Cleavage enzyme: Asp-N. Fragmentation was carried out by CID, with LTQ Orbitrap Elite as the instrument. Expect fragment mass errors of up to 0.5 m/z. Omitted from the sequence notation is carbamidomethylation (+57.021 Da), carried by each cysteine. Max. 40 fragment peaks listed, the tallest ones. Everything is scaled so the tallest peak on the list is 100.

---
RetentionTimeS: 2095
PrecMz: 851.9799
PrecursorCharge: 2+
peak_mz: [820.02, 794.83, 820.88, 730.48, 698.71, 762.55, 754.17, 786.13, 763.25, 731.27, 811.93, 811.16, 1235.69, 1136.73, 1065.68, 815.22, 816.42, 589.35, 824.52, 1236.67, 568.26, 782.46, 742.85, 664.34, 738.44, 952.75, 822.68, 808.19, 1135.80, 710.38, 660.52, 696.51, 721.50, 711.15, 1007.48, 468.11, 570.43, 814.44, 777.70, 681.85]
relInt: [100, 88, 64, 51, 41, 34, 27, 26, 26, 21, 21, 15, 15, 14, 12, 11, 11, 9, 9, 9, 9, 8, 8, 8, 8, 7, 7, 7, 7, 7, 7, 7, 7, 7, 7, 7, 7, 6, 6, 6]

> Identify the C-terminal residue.
That is glycine (G).

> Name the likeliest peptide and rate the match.
DKPAGVKKKIAVM[+15.9949]TSGG
Reliability: very high

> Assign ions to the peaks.
468.11,y5
568.26,b6
681.85,y14 2+
696.51,b7
721.50,y15-H2O 2+
730.48,y15 2+
794.83,y16 2+
814.44,b16 2+
824.52,b8
952.75,b9
1007.48,y10
1065.68,b10
1135.80,y11
1136.73,b11
1235.69,b12
1236.67,b12 M+1

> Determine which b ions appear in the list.
b6, b7, b8, b9, b10, b11, b12 and b16.